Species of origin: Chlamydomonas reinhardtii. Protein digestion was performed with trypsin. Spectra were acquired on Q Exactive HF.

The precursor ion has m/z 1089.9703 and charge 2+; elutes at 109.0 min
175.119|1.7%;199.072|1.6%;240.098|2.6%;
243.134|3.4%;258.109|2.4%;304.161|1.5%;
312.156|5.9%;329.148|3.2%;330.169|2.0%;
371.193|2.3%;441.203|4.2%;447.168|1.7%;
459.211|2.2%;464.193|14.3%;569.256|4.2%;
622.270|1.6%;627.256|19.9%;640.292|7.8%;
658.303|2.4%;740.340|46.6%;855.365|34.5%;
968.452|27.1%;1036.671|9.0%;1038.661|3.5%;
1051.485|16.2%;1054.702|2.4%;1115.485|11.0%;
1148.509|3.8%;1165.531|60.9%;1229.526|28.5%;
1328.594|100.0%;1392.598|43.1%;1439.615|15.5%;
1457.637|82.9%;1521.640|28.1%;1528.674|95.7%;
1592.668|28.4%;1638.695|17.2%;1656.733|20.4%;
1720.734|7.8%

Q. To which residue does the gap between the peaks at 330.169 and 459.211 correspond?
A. The observed gap, 129.042, agrees with the residue mass of glutamate (E), 129.043.

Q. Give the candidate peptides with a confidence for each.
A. ESLEQAEYNM(ox)LDLYC(cam)ER
Posterior probability: 99%

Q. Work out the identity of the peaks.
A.
- y10-CH4SO, 1328.594
- y12-CH4SO, 1528.674
- y11-CH4SO, 1457.637
- y9-CH4SO, 1165.531
- y5, 740.340
- y10, 1392.598
- y6, 855.365
- y9, 1229.526
- y12, 1592.668
- y11, 1521.640
- y7, 968.452
- y13-CH4SO, 1656.733
- y4, 627.256
- y8-CH4SO, 1051.485
- b12, 1439.615
- y3, 464.193
- y8, 1115.485
- y13, 1720.734
- b6-H2O, 640.292
- b3-H2O, 312.156
- b4-H2O, 441.203
- b5-H2O, 569.256
- LE internal, 243.134
- EQA internal, 329.148
- EQ-H2O internal, 240.098
- EQ internal, 258.109
- b6, 658.303
- LEQ internal, 371.193
- b4, 459.211
- b3, 330.169
- y3-NH3, 447.168
- y1, 175.119
- b2-H2O, 199.072
- y2, 304.161